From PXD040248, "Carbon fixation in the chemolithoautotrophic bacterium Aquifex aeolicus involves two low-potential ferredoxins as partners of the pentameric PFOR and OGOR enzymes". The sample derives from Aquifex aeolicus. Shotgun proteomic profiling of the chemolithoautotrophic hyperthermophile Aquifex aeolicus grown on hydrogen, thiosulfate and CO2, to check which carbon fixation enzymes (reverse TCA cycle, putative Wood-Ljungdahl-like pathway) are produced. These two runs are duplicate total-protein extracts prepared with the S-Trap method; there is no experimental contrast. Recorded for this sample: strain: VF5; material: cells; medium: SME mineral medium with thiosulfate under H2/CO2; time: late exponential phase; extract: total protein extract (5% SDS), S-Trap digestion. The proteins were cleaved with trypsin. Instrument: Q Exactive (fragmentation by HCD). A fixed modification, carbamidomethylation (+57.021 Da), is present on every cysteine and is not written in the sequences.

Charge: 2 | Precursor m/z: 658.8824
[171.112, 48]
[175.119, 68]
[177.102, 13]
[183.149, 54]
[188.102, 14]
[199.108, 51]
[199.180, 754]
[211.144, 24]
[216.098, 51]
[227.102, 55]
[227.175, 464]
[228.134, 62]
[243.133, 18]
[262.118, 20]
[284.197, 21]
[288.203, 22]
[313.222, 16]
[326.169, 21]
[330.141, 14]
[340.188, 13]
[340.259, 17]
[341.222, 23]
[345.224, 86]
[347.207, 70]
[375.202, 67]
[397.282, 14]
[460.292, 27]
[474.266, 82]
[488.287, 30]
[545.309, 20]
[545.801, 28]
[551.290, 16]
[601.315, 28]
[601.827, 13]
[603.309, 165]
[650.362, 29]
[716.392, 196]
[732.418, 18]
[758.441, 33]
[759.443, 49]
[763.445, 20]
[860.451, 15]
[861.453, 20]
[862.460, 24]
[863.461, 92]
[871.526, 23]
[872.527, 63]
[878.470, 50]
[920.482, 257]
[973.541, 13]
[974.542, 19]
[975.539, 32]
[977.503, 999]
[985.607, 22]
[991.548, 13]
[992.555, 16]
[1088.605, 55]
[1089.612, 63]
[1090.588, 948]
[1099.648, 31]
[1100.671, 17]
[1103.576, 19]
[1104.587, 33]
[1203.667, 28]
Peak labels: y1 175.119 | y2 288.203 | y3 345.224 | y4 474.266 | y5 603.309 | y6 716.392 | y7 863.461 | y8 920.482 | y9 977.503 | y10 1090.588 | y10²⁺ 545.801 | y11 1203.667 | b2 227.175 | b3 340.259 | b4 397.282 | a2 199.180 | p-NH3²⁺ 650.362 | internal IG 171.112 | internal IGG 228.134 | internal IE 243.133 | internal GGF 262.118 | internal IIG 284.197 | internal IGGF 375.202
Ranking: {"LIIGGFIEEGLR": "near certain, 99%"}
Monoisotopic mass: 1315.7500 Da
Error: +0.2 ppm
Cleavages seen: 11 of 11
Protein: Uncharacterized protein (aq_199, O66578)
Species: Aquifex aeolicus
Observed mass: 1315.750 Da